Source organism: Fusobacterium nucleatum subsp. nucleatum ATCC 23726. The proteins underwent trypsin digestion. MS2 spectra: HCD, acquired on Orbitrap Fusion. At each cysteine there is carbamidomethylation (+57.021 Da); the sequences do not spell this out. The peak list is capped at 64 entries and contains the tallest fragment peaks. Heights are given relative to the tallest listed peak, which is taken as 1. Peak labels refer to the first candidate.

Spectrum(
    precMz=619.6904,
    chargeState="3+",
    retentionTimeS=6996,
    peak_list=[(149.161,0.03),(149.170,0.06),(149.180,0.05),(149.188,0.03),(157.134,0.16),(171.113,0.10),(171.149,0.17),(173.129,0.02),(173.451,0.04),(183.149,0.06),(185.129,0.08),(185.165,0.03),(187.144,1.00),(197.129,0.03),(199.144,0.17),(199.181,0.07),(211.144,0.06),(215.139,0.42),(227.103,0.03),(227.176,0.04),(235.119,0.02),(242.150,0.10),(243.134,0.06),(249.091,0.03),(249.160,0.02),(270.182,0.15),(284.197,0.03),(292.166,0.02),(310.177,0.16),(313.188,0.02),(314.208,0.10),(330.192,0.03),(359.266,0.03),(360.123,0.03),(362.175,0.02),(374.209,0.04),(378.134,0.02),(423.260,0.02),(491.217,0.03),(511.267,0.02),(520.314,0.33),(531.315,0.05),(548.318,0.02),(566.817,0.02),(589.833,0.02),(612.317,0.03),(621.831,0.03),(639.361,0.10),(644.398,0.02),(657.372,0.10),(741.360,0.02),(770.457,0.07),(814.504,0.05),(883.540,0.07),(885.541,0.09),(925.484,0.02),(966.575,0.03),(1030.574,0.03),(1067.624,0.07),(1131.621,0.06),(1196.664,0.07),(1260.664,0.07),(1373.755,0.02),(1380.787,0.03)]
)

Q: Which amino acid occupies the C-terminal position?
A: Lysine, i.e. K.

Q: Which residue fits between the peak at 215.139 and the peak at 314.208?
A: Gap of 99.069 observed, consistent with residue mass 99.068 for valine (V).

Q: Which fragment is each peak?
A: 310.18 [y2 +YK], 423.26 [y3 +I], 520.31 [y4 +P], 657.37 [y5 +H], 770.46 [y6 +L], 883.54 [y7 +I], 1030.57 [y8 +M[+15.9949]], 1131.62 [y9 +T], 1260.66 [y10 +E], 1373.76 [y11 +I], 215.14 [b2 +TI], 314.21 [b3 +V], 292.17 [y2-H2O], 966.58 [y8-CH4SO], 1067.62 [y9-CH4SO], 1196.66 [y10-CH4SO], 621.83 [y10-H2O^2+], 1380.79 [y12-CH4SO], 197.13 [b2-H2O], 187.14 [a2], 157.13 [AI-CO internal], 171.11 [VA internal], 171.15 [VV-CO internal], 183.15 [PI-CO internal], 185.13 [AI internal], 199.14 [VV internal], 199.18 [IL-CO internal], 211.14 [PI internal], 227.18 [IL internal], 235.12 [HP internal], 243.13 [IE internal], 249.09 [TM[+15.9949] internal], 270.18 [VVA internal], 284.20 [VAI internal], 360.12 [ETM[+15.9949]-H2O internal], 362.18 [TM[+15.9949]I internal], 374.21 [M[+15.9949]IL internal], 378.13 [ETM[+15.9949] internal], 491.22 [IETM[+15.9949] internal], 511.27 [M[+15.9949]ILH internal]

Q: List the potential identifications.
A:
1) TIVVAIETM[+15.9949]ILHPIYK (confidence 0.99)